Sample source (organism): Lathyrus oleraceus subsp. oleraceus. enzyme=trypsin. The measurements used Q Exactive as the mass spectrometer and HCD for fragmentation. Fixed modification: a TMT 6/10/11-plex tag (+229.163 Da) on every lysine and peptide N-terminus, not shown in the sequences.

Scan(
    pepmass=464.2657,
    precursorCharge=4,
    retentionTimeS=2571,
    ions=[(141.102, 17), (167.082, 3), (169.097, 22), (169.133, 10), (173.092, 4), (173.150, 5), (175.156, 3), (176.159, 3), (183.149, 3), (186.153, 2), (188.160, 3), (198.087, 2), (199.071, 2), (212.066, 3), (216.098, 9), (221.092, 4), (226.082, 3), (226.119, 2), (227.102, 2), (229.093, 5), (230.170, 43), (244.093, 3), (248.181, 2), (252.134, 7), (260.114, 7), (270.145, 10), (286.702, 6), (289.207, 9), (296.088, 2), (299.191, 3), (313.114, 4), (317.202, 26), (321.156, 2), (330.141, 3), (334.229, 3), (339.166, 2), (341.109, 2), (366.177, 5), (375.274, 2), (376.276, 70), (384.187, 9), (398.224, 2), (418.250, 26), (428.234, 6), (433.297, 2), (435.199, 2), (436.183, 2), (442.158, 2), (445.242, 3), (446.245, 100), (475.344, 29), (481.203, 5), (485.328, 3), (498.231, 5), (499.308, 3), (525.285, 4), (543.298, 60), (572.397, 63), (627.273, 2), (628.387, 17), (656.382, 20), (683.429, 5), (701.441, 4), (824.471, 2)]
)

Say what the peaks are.
376.276: y1
475.344: y2
572.397: y3
286.702: y3++
701.441: y4
317.202: b1
446.245: b2
543.298: b3
656.382: b4
824.471: b6
683.429: y4-H2O
428.234: b2-H2O
525.285: b3-H2O
289.207: a1
418.250: a2
628.387: a4
141.102: internal PA-CO
169.097: internal PA
173.092: internal AT
198.087: internal TN-H2O
216.098: internal TN
226.082: internal NE-H2O
227.102: internal EP
229.093: internal NN
244.093: internal NE
252.134: internal PAT-H2O
270.145: internal PAT
330.141: internal TNN
384.187: internal PATN
498.231: internal PATNN
627.273: internal PATNNE
230.170: whole tag

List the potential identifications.
SEPIPATNNEPVK - 99%